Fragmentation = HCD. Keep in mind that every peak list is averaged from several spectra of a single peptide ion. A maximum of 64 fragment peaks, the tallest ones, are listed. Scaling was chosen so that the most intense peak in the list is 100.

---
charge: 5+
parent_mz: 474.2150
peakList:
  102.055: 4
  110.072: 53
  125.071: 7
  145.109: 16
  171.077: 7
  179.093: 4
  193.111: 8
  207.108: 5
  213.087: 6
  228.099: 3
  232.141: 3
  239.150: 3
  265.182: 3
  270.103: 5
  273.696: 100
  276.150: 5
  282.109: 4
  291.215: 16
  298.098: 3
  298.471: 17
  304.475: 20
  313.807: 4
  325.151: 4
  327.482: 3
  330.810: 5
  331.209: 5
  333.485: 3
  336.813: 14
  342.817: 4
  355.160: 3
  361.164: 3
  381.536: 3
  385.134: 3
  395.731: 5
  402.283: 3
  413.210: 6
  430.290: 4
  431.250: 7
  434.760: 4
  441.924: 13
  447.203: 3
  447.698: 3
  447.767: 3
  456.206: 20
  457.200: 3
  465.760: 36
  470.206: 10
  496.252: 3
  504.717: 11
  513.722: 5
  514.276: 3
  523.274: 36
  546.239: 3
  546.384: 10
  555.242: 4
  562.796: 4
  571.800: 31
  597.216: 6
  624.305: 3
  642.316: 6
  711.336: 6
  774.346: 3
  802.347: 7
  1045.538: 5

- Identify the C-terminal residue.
  The residue is lysine (K).

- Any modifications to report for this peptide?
  Modified: yes (an iTRAQ 4-plex tag on the N-terminus, carbamidomethylation on C5, phosphorylation on S11 and an iTRAQ 4-plex tag on K17).

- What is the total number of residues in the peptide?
  17 residues long.

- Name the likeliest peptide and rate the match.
  (itraq4)-MHTQC(cam)HSTPDS(ph)AEDVRK(itraq4) - 85%; alternatively (itraq4)-MHTQC(cam)HST(ph)PDSAEDVRK(itraq4) - 5%; alternatively (itraq4)-MHTQC(cam)HS(ph)TPDSAEDVRK(itraq4) - 5%

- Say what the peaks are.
  m/z 291.215: y1
m/z 546.384: y3
m/z 273.696: y3++
m/z 331.209: y4++
m/z 395.731: y5++
m/z 431.250: y6++
m/z 276.150: b1
m/z 413.210: b2
m/z 207.108: b2++
m/z 642.316: b4
m/z 802.347: b5
m/z 470.206: b6++
m/z 313.807: b6+++
m/z 513.722: b7++
m/z 342.817: b7+++
m/z 430.290: y2-NH3
m/z 265.182: y3-NH3++
m/z 465.760: y7-H3PO4++
m/z 1045.538: y8-H3PO4
m/z 523.274: y8-H3PO4++
m/z 571.800: y9-H3PO4++
m/z 774.346: y12-H2O++
m/z 624.305: b4-H2O
m/z 504.717: b7-H2O++
m/z 555.242: b8-H2O++
m/z 213.087: internal PD
m/z 270.103: internal C(cam)H-CO
m/z 298.098: internal C(cam)H
m/z 385.134: internal C(cam)HS
m/z 102.055: imm(E)
m/z 110.072: imm(H)
m/z 145.109: tag ion

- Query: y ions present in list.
  y1, y3, y4, y5 and y6.

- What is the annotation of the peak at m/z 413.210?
  m/z 413.210 is labelled b2, which refers to the first 2 residues (MH), charge 1+.